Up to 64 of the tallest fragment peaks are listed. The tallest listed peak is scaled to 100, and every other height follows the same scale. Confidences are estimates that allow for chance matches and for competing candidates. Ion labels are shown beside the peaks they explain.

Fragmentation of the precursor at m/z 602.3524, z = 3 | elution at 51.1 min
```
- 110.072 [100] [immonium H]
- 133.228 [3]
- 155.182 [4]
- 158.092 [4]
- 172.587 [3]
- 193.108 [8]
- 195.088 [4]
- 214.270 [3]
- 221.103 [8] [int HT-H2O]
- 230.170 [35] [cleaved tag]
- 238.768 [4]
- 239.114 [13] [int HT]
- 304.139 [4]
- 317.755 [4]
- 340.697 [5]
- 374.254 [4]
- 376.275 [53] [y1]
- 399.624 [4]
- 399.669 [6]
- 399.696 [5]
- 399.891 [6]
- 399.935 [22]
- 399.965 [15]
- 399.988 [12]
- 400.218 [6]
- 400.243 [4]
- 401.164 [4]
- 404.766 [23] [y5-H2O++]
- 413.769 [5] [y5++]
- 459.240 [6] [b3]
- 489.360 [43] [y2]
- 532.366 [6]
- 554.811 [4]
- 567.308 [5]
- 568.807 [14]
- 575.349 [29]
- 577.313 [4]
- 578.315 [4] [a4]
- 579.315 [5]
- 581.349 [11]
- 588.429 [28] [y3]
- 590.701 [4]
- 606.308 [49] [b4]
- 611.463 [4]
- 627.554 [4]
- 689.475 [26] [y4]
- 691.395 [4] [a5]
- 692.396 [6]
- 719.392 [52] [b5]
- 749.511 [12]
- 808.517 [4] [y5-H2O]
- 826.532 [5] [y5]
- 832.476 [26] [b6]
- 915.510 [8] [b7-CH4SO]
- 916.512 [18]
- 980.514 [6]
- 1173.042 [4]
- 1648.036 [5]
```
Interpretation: [+229.1629]-DGGFLLM[+15.9949]HTVLK[+229.1629]
Conf.: very high
PTMs: a TMT 6/10/11-plex tag on the N-terminus, oxidation on M7 and a TMT 6/10/11-plex tag on K12
Molecular formula: C77[13C]8H139N17[15N]2O21S
Calculated monoisotopic mass: 1804.0323 Da
Bonds covered: 9 of 11
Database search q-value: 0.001
Protein: Fatty acid synthase (Fasn, P12785)
Protein's organism: Rattus norvegicus
Observed mass: 1804.035 Da
Residues the ladder does not order: D1-G3

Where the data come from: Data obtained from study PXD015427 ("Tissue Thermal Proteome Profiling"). The sample was taken from Rattus norvegicus. The proteins underwent trypsin digestion. The instrument in this experiment was Q Exactive; ions were fragmented by HCD.